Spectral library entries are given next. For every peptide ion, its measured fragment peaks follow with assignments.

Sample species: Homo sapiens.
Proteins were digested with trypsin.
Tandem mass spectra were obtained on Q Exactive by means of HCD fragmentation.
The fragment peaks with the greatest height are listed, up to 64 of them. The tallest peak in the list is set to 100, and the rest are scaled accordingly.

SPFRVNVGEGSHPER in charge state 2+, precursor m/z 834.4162
110.071 5% "H immonium"
120.081 3% "F immonium"
129.102 4%
157.097 3% "a2"
157.108 3% "y1-H2O"
175.119 39% "y1"
185.092 3% "b2"
208.596 11%
208.609 6%
208.657 3%
208.670 5%
208.722 8%
208.735 3%
227.102 3% "internal PE"
239.113 2%
275.171 3%
341.181 4%
374.239 3%
384.186 11% "y3-NH3"
401.213 15% "y3"
461.238 5%
471.234 6% "b4-NH3"
488.260 8% "b4"
538.273 5% "y4"
570.302 3% "b5-NH3"
625.305 3% "y5"
634.312 4% "b12++"
668.838 3% "y12++"
682.325 26% "y6"
684.343 3% "b6-NH3"
701.366 4% "b6"
742.376 4% "y13++"
747.356 5% "b14++"
755.871 4%
756.365 8%
770.395 2%
782.386 4% "y14-NH3++"
800.437 3% "b7"
804.398 17%
810.400 3%
813.408 5%
816.399 5%
816.896 10%
819.409 37%
825.408 50% "prec-H2O++"
825.903 100% "prec-NH3++"
868.389 13% "y8"
958.510 2% "a9"
967.460 7% "y9"
986.503 23% "b9"
1064.473 4% "y10-NH3"
1081.502 14% "y10"
1130.557 8% "b11"
1180.569 17% "y11"
1239.618 5% "a12"
1244.620 9%
1249.605 2% "b12-H2O"
1250.591 3% "b12-NH3"
1267.615 25% "b12"
1319.638 4% "y12-NH3"
1465.714 4% "y13-H2O"
1466.718 4% "y13-NH3"
1493.710 30% "b14"
1511.725 6%
Assignment confidence: 99%

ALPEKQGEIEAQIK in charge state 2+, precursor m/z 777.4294
101.071 2% "Q immonium"
110.071 2%
129.102 18% "y1-H2O"
130.086 4% "y1-NH3"
147.113 9% "y1"
157.133 18% "a2"
175.119 2%
183.055 4%
185.128 6% "b2"
199.108 7% "internal PE-CO"
200.103 2% "internal AQ"
227.102 16% "internal PE"
240.134 4%
260.197 9% "y2"
346.123 2%
355.197 17% "internal PEK"
370.244 2% "y3-H2O"
371.228 2% "y3-NH3"
388.255 3% "y3"
459.292 9% "y4"
465.245 3%
483.256 10% "internal PEKQ"
491.745 2%
500.261 3%
531.249 2%
555.773 7%
563.809 2% "y10-NH3++"
572.321 20% "y10++"
588.335 6% "y5"
598.190 2%
612.314 2%
627.838 3% "y11-H2O++"
628.292 2%
636.843 6% "y11++"
641.834 2%
649.366 2% "b6-H2O"
667.367 5%
669.318 4% "internal PEKQGE"
676.363 3% "y12-H2O++"
676.857 7% "y12-NH3++"
685.368 100% "y12++"
701.417 6% "y6"
713.357 9%
741.911 5% "y13++"
768.926 2%
782.402 4%
830.459 3% "y7"
884.443 2%
887.481 28% "y8"
897.478 2%
911.447 5%
982.483 5%
997.530 5% "y9-H2O"
998.515 12% "y9-NH3"
1015.539 22% "y9"
1093.520 2%
1095.569 2% "b10"
1110.540 10%
1143.634 13% "y10"
1166.604 2% "b11"
1223.626 5%
1272.678 6% "y11"
1294.667 3% "b12"
1369.731 17% "y12"
Assignment confidence: 99%

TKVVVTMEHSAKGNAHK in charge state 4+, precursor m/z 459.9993
102.055 3% "E immonium"
104.053 5% "M immonium"
110.071 22% "H immonium"
129.102 100% "y1-H2O"
130.086 8% "y1-NH3"
147.113 8% "y1"
157.097 4%
171.149 48% "internal VV-CO"
173.128 2% "internal VT-CO"
183.149 2%
185.128 4%
199.144 19% "internal VV"
201.123 4% "internal VT"
205.100 4%
207.866 4%
212.139 6% "b2-H2O"
230.150 17% "b2"
256.165 5%
266.161 4% "y2-H2O"
267.109 4% "internal EH"
284.172 5% "y2"
303.881 3%
311.207 3% "b3-H2O"
329.218 12% "b3"
355.235 4%
386.700 5%
398.149 3% "internal MEH"
402.198 3%
406.723 2% "y8++"
428.287 7% "b4"
448.242 5%
450.746 4%
466.247 7% "y9-H2O++"
470.261 5%
471.265 5%
475.251 13% "y9++"
499.198 3% "internal TMEH"
508.261 4%
526.272 7% "y5"
527.353 3% "b5"
530.767 8% "y10-H2O++"
539.773 8% "y10++"
568.764 3%
582.763 5%
591.769 5%
596.289 4% "y11-H2O++"
605.294 11% "y11++"
618.301 4%
632.298 6%
641.303 5%
646.811 12% "y12-H2O++"
654.367 4% "y6"
655.816 37% "y12++"
666.332 6%
690.838 4%
696.344 12% "y13-H2O++"
705.350 30% "y13++"
725.404 6% "y7"
746.382 4%
754.885 7% "y14++"
794.425 3% "y8-H2O"
803.388 2%
812.436 12% "y8"
949.496 6% "y9"
Assignment confidence: 99%